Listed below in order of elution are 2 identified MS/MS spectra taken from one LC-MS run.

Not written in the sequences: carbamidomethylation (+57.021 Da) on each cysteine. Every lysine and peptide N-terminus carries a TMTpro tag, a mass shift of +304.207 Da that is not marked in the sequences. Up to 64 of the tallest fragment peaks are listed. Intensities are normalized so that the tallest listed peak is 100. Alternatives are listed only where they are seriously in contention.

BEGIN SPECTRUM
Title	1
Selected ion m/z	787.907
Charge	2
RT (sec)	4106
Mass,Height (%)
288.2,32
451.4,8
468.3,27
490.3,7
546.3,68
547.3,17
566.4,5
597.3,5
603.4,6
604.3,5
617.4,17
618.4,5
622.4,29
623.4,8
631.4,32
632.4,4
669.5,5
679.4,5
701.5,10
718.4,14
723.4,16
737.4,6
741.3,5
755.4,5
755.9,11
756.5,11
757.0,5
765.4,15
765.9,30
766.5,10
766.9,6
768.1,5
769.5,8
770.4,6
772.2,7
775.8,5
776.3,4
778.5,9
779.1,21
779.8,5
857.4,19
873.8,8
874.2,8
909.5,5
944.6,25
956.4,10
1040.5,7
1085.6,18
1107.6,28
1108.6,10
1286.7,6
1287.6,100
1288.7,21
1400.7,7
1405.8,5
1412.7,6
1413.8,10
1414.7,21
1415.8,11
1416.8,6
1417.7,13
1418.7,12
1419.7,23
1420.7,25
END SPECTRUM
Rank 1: YYPEVESDLR, probability 99%
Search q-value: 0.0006; Precursor neutral mass: 1573.799 Da
Matched peaks: 288.2 = y2, 468.3 = b1, 490.3 = y4, 603.4 = a2, 631.4 = b2, 632.4 = b2 isotope, 701.5 = y6-NH3, 718.4 = y6, 779.1 = prec-H2O++, 857.4 = b4, 944.6 = y8, 956.4 = b5, 1085.6 = b6, 1107.6 = y9, 1108.6 = y9 isotope, 1287.6 = b8, 1288.7 = b8 isotope, 1400.7 = b9

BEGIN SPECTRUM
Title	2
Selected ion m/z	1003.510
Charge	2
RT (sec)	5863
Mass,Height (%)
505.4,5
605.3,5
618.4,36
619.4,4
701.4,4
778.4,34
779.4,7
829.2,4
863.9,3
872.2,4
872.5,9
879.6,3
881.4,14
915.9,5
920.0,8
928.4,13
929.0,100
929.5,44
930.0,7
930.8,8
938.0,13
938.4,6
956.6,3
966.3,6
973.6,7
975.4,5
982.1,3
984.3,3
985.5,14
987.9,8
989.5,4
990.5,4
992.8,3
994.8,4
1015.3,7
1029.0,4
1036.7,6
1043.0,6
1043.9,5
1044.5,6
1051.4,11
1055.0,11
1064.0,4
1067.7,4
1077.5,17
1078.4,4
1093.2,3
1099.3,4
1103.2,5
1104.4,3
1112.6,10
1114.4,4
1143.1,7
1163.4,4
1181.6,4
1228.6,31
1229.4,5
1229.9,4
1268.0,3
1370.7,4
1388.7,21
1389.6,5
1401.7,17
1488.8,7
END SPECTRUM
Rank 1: EAICPDSPNLSDGTIL, probability 90%
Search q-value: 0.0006; Precursor neutral mass: 2005.005 Da
Matched peaks: 505.4 = b2, 605.3 = y6, 618.4 = b3, 619.4 = b3 isotope, 778.4 = b4, 779.4 = b4 isotope, 929.5 = y9, 990.5 = b6, 1077.5 = b7, 1078.4 = b7 isotope, 1228.6 = y12, 1370.7 = y13-H2O, 1388.7 = y13, 1389.6 = y13 isotope, 1401.7 = b10, 1488.8 = b11

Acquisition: The sample was sourced from Macaca mulatta. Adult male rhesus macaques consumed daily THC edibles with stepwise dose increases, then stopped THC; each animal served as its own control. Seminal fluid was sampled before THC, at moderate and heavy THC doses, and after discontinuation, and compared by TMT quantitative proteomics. Sample conditions: run type: fraction series; material: seminal fluid; mixed conditions: pre-THC, moderate THC, heavy THC and post-discontinuation samples plus pooled reference. Digested with trypsin. MS used: Orbitrap Fusion. Expect fragment mass errors of up to 0.5 m/z.